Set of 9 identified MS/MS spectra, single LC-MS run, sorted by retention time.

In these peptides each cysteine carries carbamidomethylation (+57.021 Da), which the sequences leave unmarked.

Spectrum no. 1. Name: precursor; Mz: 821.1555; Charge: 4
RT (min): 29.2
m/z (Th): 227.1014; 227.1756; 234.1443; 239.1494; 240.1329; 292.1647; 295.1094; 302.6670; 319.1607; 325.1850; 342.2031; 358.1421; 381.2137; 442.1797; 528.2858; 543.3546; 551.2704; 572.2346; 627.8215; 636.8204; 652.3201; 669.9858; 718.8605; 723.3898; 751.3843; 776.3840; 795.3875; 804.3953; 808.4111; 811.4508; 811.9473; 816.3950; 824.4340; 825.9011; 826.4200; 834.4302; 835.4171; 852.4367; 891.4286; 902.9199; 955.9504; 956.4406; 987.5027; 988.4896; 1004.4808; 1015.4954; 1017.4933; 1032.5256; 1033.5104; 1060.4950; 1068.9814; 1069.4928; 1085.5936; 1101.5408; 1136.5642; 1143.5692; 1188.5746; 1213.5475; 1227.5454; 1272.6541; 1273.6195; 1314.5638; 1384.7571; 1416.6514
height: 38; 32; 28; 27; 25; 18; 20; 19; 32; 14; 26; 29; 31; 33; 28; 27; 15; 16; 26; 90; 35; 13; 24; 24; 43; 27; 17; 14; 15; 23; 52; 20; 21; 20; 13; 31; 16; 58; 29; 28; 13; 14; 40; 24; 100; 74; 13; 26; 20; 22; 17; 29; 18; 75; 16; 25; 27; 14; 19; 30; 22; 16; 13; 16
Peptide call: SRGFGFVTYKEPEMVDTAQANRPHEIDGK via the M+2 peak
Confidence: very strong, 99%
Modified residues: none; Share of listed intensity explained: 53%; Precursor neutral mass: 3280.593 Da (M+2 peak)
What each peak is: 227.1014 = int EP, 292.1647 = int YK, 319.1607 = y3, 358.1421 = int PEM, 572.2346 = int PEMVD, 627.8215 = b11-18^2, 636.8204 = b11^2, 652.3201 = b6, 669.9858 = y18^3, 718.8605 = y13^2, 723.3898 = a7, 751.3843 = b7, 776.3840 = y14^2, 795.3875 = y7, 816.3950 = p-17^4, 824.4340 = a8, 825.9011 = y15^2, 834.4302 = b8-18, 835.4171 = b8-17, 852.4367 = b8, 891.4286 = y16^2, 955.9504 = y17^2, 987.5027 = a9, 1004.4808 = y18^2, 1015.4954 = b9, 1060.4950 = y19-17^2, 1068.9814 = y19^2, 1136.5642 = y10, 1272.6541 = b11

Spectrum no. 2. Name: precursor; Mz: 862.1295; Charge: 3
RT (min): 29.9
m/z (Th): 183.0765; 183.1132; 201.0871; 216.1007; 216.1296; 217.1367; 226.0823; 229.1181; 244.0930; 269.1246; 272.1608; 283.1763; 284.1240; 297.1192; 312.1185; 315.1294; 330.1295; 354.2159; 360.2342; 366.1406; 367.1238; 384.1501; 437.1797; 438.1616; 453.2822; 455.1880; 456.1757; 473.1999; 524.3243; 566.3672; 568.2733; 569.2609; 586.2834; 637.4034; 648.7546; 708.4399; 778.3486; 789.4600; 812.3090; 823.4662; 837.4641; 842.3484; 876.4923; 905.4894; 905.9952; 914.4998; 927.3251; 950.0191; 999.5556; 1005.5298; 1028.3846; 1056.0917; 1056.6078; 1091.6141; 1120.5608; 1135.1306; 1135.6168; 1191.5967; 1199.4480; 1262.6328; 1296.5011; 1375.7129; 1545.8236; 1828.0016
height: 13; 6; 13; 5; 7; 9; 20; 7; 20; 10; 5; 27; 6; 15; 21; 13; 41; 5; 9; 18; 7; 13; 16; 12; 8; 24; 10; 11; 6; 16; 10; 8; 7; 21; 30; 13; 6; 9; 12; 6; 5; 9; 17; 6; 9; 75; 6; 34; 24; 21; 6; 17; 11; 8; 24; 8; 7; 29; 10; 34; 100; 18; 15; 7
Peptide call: ENASAIVAPGKGLLAADESTNTIGKR via the M+1 peak
Confidence: very strong, 99%
Modified residues: none; Share of listed intensity explained: 58%; Precursor neutral mass: 2583.367 Da (M+1 peak)
What each peak is: 216.1007 = a2, 226.0823 = b2-18, 244.0930 = b2, 272.1608 = int SAI, 283.1763 = int PGK, 297.1192 = b3-18, 315.1294 = b3, 354.2159 = int APGK, 360.2342 = y3, 384.1501 = b4-18, 453.2822 = int PGKGL, 455.1880 = b5-18, 456.1757 = b5-17, 473.1999 = b5, 566.3672 = int PGKGLL, 568.2733 = b6-18, 569.2609 = b6-17, 586.2834 = b6, 789.4600 = y7, 837.4641 = y16^2, 876.4923 = y8, 905.4894 = y18-18^2, 905.9952 = y18-17^2, 914.4998 = y18^2, 950.0191 = y19^2, 999.5556 = y20^2, 1005.5298 = y9, 1056.0917 = y21^2, 1091.6141 = y22^2, 1120.5608 = y10, 1135.1306 = y23^2, 1191.5967 = y11, 1262.6328 = y12, 1375.7129 = y13, 1545.8236 = y15, 1828.0016 = y18

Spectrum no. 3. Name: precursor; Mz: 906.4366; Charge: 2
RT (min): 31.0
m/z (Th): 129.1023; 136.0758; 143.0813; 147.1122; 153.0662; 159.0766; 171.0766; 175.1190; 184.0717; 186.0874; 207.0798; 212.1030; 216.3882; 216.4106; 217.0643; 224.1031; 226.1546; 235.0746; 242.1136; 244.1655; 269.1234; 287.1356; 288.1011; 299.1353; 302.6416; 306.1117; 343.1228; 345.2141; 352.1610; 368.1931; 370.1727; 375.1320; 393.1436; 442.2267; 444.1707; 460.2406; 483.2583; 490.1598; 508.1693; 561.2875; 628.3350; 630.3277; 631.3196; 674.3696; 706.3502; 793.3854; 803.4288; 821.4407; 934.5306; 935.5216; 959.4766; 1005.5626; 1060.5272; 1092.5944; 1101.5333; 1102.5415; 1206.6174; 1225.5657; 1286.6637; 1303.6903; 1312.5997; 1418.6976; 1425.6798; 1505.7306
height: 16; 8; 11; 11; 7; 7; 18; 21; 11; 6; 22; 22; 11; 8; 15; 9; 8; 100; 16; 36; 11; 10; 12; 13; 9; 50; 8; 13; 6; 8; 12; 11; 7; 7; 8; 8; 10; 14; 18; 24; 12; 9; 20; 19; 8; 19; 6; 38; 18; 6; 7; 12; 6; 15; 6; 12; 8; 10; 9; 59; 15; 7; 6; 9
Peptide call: M[Oxidation]SASDPNSAIFLTDTPK via the M+1 peak
Confidence: very strong, 99%
Modified residues: oxidation on M1; Share of listed intensity explained: 69%; Precursor neutral mass: 1810.859 Da (M+1 peak)
What each peak is: 129.1023 = y1-18, 147.1122 = y1, 159.0766 = int SA, 171.0766 = b2-64, 207.0798 = a2, 212.1030 = int PN, 217.0643 = b2-18, 226.1546 = y2-18, 235.0746 = b2, 242.1136 = b3-64, 244.1655 = y2, 288.1011 = b3-18, 299.1353 = int PNS, 306.1117 = b3, 345.2141 = y3, 370.1727 = int PNSA, 375.1320 = b4-18, 393.1436 = b4, 442.2267 = y4-18, 444.1707 = b5-64, 460.2406 = y4, 483.2583 = int PNSAI, 490.1598 = b5-18, 508.1693 = b5, 561.2875 = y5, 630.3277 = int PNSAIF, 674.3696 = y6, 803.4288 = y7-18, 821.4407 = y7, 934.5306 = y8, 1005.5626 = y9, 1092.5944 = y10, 1286.6637 = y12-17, 1303.6903 = y12

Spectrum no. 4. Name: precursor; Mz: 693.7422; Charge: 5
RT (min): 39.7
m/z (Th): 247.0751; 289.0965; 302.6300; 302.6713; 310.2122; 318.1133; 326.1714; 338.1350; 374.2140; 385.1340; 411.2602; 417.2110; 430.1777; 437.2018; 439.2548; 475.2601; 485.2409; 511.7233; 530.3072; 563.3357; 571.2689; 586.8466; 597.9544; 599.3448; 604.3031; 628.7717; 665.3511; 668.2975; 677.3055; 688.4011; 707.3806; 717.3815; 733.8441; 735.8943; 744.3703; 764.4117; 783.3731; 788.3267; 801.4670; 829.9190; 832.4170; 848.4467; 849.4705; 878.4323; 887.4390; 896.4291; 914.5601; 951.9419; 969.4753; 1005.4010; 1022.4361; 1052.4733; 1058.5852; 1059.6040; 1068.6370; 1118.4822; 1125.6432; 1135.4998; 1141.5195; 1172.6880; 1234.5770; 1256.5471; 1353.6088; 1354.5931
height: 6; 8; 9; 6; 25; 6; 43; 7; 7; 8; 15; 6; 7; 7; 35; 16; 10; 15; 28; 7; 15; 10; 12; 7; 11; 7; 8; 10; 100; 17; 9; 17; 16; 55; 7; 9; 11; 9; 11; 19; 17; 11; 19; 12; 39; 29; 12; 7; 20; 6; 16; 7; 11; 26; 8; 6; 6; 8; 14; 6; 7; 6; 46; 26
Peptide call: YASICQQNGLVPIVEPEVLPDGDHDLETAQR via the M+1 peak
Confidence: very strong, 99%
Modified residues: only the fixed ones; Share of listed intensity explained: 55%; Precursor neutral mass: 3463.675 Da (M+1 peak)
What each peak is: 289.0965 = int CQ, 310.2122 = int LVP, 326.1714 = int VEP, 374.2140 = y3, 385.1340 = int PDGD, 417.2110 = b4-18, 439.2548 = int PIVE, 475.2601 = y4, 485.2409 = y8^2, 571.2689 = y10^2, 597.9544 = y16^3, 604.3031 = y5, 628.7717 = y11^2, 665.3511 = int PIVEPE, 668.2975 = y12-18^2, 677.3055 = y12^2, 717.3815 = y6, 733.8441 = y13^2, 783.3731 = y14^2, 832.4170 = y7, 896.4291 = y16^2, 951.9419 = y17-18^2, 969.4753 = y8, 1005.4010 = b9-17, 1022.4361 = b9, 1118.4822 = b10-17, 1135.4998 = b10, 1141.5195 = y10, 1234.5770 = b11, 1256.5471 = y11, 1353.6088 = y12

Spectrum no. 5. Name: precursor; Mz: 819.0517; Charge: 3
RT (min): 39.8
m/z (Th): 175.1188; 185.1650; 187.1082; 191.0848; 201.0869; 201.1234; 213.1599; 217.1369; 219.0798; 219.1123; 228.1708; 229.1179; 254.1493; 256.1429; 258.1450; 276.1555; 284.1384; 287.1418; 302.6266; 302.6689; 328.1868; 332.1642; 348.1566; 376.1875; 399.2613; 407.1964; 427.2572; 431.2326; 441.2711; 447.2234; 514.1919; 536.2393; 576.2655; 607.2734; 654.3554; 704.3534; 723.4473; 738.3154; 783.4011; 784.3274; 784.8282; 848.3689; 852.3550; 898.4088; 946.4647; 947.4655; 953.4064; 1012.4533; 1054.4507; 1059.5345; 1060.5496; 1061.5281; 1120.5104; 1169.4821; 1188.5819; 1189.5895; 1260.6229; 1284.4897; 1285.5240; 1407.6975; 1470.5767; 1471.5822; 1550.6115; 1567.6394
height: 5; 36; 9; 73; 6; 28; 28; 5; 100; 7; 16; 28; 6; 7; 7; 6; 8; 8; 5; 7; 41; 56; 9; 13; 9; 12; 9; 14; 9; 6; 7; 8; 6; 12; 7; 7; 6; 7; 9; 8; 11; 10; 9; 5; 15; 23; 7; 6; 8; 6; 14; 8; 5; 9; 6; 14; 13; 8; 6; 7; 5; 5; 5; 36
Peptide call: SMIVLDVKPWDDTTNMAEMEK via the M+2 peak
Confidence: very strong, 99%
Modified residues: none; Share of listed intensity explained: 71%; Precursor neutral mass: 2454.133 Da (M+2 peak)
What each peak is: 185.1650 = int IV-28, 191.0848 = a2, 201.0869 = int AE, 201.1234 = int LD-28, 213.1599 = int IV, 219.0798 = b2, 228.1708 = int VK, 229.1179 = int LD, 256.1429 = int PW-28, 258.1450 = y2-18, 276.1555 = y2, 284.1384 = int PW, 328.1868 = int VLD, 332.1642 = b3, 407.1964 = y3, 427.2572 = int VLDV, 431.2326 = b4, 441.2711 = int IVLD, 514.1919 = int PWDD, 536.2393 = y4, 607.2734 = y5, 738.3154 = y6, 784.3274 = y13^2, 784.8282 = y13^2 13C, 848.3689 = y14^2, 852.3550 = y7, 953.4064 = y8, 1054.4507 = y9, 1169.4821 = y10, 1470.5767 = y12, 1471.5822 = y12 13C, 1550.6115 = y13-17, 1567.6394 = y13

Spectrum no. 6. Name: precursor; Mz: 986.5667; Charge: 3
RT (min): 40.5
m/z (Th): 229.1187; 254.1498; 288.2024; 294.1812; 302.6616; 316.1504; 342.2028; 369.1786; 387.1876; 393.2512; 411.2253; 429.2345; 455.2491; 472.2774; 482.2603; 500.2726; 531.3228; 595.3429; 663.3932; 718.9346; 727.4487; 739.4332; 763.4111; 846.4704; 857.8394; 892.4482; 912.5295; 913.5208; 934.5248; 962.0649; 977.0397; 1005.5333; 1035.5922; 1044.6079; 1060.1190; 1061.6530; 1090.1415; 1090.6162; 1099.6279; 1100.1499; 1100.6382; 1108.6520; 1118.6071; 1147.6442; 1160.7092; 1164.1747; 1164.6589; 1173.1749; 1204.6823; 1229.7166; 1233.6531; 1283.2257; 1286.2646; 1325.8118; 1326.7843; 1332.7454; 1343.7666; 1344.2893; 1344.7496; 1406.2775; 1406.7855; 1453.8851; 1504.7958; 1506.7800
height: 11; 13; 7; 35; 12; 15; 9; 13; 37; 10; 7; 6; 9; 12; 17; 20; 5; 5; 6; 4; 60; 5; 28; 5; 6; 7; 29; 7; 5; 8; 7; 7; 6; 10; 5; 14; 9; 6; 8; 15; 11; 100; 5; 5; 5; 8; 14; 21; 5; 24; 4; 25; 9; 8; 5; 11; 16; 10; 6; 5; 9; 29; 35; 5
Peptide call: ASIDLIEPPTRPVDKPLRLPLQDVFK
Confidence: strong, 90%
Modified residues: none; Mass error: +1.1 ppm; Share of listed intensity explained: 71%; Precursor neutral mass: 2956.678 Da; Peptide ends: one end was not made by the enzyme
What each peak is: 229.1187 = int ID, 254.1498 = b3-18, 294.1812 = y2, 316.1504 = int SID, 342.2028 = int IDL, 369.1786 = b4-18, 387.1876 = b4, 393.2512 = y3, 429.2345 = int SIDL, 472.2774 = a5, 482.2603 = b5-18, 500.2726 = b5, 595.3429 = b6-18, 663.3932 = y11^2, 718.9346 = y12-17^2, 727.4487 = y12^2, 846.4704 = y7, 913.5208 = b17-17^2, 1060.1190 = y18^2, 1099.6279 = y19-18^2, 1100.1499 = y19-17^2, 1108.6520 = y19^2, 1164.1747 = y20-18^2, 1164.6589 = y20-17^2, 1173.1749 = y20^2, 1229.7166 = y21^2, 1283.2257 = b23^2, 1286.2646 = y22^2, 1325.8118 = y11, 1332.7454 = b24^2, 1343.7666 = y23^2, 1406.2775 = b25^2, 1406.7855 = b25^2 13C, 1453.8851 = y12, 1504.7958 = b14

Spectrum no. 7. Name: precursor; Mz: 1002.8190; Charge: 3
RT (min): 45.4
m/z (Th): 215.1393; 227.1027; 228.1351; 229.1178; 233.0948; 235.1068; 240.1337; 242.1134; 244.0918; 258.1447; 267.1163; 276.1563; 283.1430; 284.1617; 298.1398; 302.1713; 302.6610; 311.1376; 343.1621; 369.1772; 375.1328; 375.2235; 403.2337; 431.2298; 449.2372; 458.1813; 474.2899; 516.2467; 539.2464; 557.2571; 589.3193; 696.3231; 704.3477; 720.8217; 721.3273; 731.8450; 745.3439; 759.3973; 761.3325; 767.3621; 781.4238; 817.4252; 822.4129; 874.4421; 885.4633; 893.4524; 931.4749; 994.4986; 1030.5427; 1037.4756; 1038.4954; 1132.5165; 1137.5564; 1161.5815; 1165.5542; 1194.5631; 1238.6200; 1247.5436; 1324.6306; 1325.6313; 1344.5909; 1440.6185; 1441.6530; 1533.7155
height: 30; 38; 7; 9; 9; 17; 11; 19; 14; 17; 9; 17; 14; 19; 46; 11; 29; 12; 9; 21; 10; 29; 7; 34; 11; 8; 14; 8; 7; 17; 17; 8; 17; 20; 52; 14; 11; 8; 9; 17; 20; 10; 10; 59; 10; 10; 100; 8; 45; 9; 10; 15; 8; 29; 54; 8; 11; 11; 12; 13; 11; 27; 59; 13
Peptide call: KILSGEMDQYPEAAFYMVGGIDDVVEK via the M+2 peak
Confidence: very strong, 99%
Modified residues: none; Share of listed intensity explained: 49%; Precursor neutral mass: 3005.435 Da (M+2 peak)
What each peak is: 228.1351 = int GGI, 258.1447 = y2-18, 276.1563 = y2, 298.1398 = int PEA, 343.1621 = int GGID, 369.1772 = int PEAA, 375.1328 = int MDQ, 375.2235 = y3, 474.2899 = y4, 516.2467 = int PEAAF, 589.3193 = y5, 696.3231 = b12^2, 704.3477 = y6, 731.8450 = b13^2, 759.3973 = b7, 767.3621 = b14^2, 817.4252 = y7, 874.4421 = b8, 931.4749 = y9, 1030.5427 = y10, 1037.4756 = b18^2, 1137.5564 = a10, 1161.5815 = y11, 1165.5542 = b10, 1324.6306 = y12, 1325.6313 = y12 13C, 1533.7155 = b14

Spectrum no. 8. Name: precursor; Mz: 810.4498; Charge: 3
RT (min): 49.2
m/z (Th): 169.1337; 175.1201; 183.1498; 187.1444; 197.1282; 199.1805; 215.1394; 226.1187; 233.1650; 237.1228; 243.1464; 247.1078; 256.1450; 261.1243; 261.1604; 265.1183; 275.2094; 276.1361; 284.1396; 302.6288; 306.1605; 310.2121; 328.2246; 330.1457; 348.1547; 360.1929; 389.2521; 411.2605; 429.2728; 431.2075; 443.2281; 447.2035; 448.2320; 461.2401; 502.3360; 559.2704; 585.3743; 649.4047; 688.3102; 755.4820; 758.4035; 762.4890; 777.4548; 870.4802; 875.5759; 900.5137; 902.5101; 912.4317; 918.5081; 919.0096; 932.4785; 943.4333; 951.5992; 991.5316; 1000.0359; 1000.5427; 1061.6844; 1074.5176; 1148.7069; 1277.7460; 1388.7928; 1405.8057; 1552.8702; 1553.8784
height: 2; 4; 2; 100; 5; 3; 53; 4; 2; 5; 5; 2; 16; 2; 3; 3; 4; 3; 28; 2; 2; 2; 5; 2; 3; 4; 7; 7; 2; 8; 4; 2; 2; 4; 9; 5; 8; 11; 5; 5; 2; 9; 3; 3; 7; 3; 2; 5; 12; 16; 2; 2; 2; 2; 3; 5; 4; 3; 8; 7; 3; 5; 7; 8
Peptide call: TIITYPWFQESSVILFLNKK via the M+2 peak
Confidence: very strong, 99%
Modified residues: none; Share of listed intensity explained: 83%; Precursor neutral mass: 2428.328 Da (M+2 peak)
What each peak is: 187.1444 = a2, 197.1282 = b2-18, 215.1394 = b2, 233.1650 = int LF-28, 237.1228 = int TY-28, 243.1464 = int NK, 247.1078 = int TY-18, 256.1450 = int PW-28, 261.1243 = int YP, 261.1604 = int LF, 265.1183 = int TY, 275.2094 = y2, 276.1361 = int FQ, 284.1396 = int PW, 310.2121 = b3-18, 328.2246 = b3, 389.2521 = y3, 411.2605 = b4-18, 429.2728 = b4, 431.2075 = int PWF, 447.2035 = int YPW, 502.3360 = y4, 559.2704 = int PWFQ, 649.4047 = y5, 688.3102 = int PWFQE, 762.4890 = y6, 875.5759 = y7, 918.5081 = y15^2, 919.0096 = y15^2 13C, 991.5316 = y16-17^2, 1000.0359 = y16^2, 1000.5427 = y16^2 13C, 1061.6844 = y9, 1148.7069 = y10, 1277.7460 = y11, 1388.7928 = y12-17, 1405.8057 = y12, 1552.8702 = y13, 1553.8784 = y13 13C

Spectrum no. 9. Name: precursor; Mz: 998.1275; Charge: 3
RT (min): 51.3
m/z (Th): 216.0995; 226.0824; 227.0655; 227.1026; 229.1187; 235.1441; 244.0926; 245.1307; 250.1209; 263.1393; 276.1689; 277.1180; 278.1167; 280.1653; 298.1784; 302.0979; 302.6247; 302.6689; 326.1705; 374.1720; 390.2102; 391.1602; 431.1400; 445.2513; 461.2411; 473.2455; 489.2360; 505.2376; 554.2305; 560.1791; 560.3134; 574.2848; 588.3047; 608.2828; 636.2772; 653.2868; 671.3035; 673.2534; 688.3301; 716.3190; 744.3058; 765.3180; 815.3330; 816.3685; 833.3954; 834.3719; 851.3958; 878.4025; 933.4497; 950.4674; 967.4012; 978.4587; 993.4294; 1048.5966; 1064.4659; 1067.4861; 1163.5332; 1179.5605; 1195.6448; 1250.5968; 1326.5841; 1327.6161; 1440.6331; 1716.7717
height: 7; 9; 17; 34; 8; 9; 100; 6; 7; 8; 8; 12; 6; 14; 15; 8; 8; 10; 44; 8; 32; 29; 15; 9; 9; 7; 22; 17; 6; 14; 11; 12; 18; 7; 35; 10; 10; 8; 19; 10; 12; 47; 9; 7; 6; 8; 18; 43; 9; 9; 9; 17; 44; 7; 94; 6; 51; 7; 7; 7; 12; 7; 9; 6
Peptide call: DQFPEVYVPTVFENYVADIEMDNTR via the M+1 peak
Confidence: very strong, 98%
Modified residues: none; Share of listed intensity explained: 76%; Precursor neutral mass: 2991.361 Da (M+1 peak)
What each peak is: 216.0995 = a2, 226.0824 = b2-18, 227.0655 = b2-17, 227.1026 = int PE, 229.1187 = int EV, 235.1441 = int VY-28, 244.0926 = b2, 263.1393 = int VY, 276.1689 = y2, 277.1180 = int FE, 280.1653 = int VPT-18, 298.1784 = int VPT, 326.1705 = int PEV, 374.1720 = int FPE, 390.2102 = y3, 391.1602 = b3, 461.2411 = int YVPT, 489.2360 = int PEVY, 505.2376 = y4, 574.2848 = int PTVFE, 588.3047 = int PEVYV, 636.2772 = y5, 688.3301 = a6, 716.3190 = b6, 765.3180 = y6, 878.4025 = y7, 978.4587 = b8, 993.4294 = y8, 1064.4659 = y9, 1163.5332 = y10, 1179.5605 = y20-17^2, 1326.5841 = y11, 1440.6331 = y12, 1716.7717 = y14

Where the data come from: Sample source (organism): Echinococcus multilocularis. Sample details: material: metacestode vesicle tissue; method: nanoLC C18, Q Exactive, data-dependent label-free. The peptides result from digestion with trypsin. The method of fragmentation was HCD.